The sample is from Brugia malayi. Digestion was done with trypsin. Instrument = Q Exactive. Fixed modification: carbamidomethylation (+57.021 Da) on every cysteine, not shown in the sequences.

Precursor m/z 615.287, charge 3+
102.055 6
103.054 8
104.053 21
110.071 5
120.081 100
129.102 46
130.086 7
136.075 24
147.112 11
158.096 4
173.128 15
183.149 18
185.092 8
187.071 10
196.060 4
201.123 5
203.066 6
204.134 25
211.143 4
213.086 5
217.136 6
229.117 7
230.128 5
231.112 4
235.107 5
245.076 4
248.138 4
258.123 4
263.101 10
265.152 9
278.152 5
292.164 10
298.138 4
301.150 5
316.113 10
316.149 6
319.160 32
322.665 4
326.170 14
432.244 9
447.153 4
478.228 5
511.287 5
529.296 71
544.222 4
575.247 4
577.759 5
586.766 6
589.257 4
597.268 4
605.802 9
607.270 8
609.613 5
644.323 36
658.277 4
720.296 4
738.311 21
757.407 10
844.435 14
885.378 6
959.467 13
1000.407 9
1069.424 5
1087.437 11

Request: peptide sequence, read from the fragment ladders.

Precursor m/z = 615.287, charge = 3+, neutral mass = 1842.839 Da.

y series | from C-terminus | start H2O + H+ (19.018):
y1 147.112: +128.094 = K
y2 204.134: +57.022 = G
y3 319.160: +115.026 = D
y4 432.244: +113.084 = L/I
y5 529.296: +97.052 = P
y6 644.323: +115.027 = D
y7 757.407: +113.084 = L/I
y8 844.435: +87.028 = S
y9 959.467: +115.032 = D
Mass difference, last y ion to MH+: 884.38 = a stretch that the mass alone does not identify

For the b series, read from the N-terminus and start from a proton (1.007):
b2 292.164: +291.157 = a gap, perhaps K + Y
b(n) 478.228: +186.064 = a gap, perhaps W, or A + D, or E + G
b(n) 607.270: +129.042 = E
b(n) 738.311: +131.041 = M
b(n) 885.378: +147.067 = F
b(n) 1000.407: +115.029 = D
b(n) 1087.437: +87.030 = S

Putting the steps together: [gap 291.157][gap 186.064]EMFDSLDPLDGK. This is not a full sequence. Any L could be I.

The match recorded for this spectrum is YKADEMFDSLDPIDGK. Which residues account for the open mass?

291.157: YK, 291.158 by calculation
186.064: AD, 186.064 by calculation
Whole peptide: calculated 1842.835 Da, measured 1842.839.

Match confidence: 99%
Ions assigned: imm(E) at 102.06 | imm(M) at 104.05 | imm(F) at 120.08 | y1-H2O+ at 129.10 | y1-NH3+ at 130.09 | imm(Y) at 136.08 | y1+ at 147.11 | SL-CO internal at 173.13 | PI-CO internal at 183.15 | DP-CO internal at 185.09 | AD internal at 187.07 | SL internal at 201.12 | DS internal at 203.07 | y2+ at 204.13 | PI internal at 211.14 | DP internal at 213.09 | LD internal at 229.12 | FD-CO internal at 235.11 | DE internal at 245.08 | FD internal at 263.10 | y5++ at 265.15 | b2+ at 292.16 | DSL-H2O internal at 298.14 | y3-H2O+ at 301.15 | ADE internal at 316.11 | DSL internal at 316.15 | y3+ at 319.16 | y6++ at 322.67 | LDP internal at 326.17 | y4+ at 432.24 | ADEM internal at 447.15 | b4+ at 478.23 | y5-H2O+ at 511.29 | y5+ at 529.30 | b9++ at 544.22 | b5-H2O+ at 589.26 | b5+ at 607.27 | p-NH3+++ at 609.61 | y6+ at 644.32 | b11++ at 658.28 | b6-H2O+ at 720.30 | b6+ at 738.31 | y7+ at 757.41 | y8+ at 844.44 | b7+ at 885.38 | y9+ at 959.47 | b8+ at 1000.41 | b9-H2O+ at 1069.42 | b9+ at 1087.44